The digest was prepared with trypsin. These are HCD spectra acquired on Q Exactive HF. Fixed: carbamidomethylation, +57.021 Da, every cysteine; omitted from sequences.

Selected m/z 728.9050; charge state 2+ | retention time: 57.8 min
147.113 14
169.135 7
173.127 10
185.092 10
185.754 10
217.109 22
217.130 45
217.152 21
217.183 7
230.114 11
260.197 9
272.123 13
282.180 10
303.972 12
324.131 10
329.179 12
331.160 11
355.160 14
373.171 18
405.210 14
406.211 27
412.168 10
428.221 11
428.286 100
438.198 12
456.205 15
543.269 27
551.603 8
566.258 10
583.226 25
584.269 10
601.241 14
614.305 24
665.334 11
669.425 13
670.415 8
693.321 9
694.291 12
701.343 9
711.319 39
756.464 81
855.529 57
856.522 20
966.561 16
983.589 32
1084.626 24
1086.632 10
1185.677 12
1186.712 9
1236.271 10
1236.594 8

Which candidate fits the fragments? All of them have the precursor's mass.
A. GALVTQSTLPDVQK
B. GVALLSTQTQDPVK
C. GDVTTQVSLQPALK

Answer: C
Matched fragment ions of the b and y series: 1 for A, 1 for B and 12 for C.

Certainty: 0.99
What each peak is:
mz,ion
147.113,y1
260.197,y2
428.286,y4
669.425,y6
756.464,y7
855.529,y8
983.589,y9
1084.626,y10
1185.677,y11
272.123,b3
373.171,b4
701.343,b7
966.561,y9-NH3
355.160,b4-H2O
456.205,b5-H2O
584.269,b6-H2O
230.114,TQ internal
282.180,PAL internal
329.179,TQV internal
331.160,TTQ internal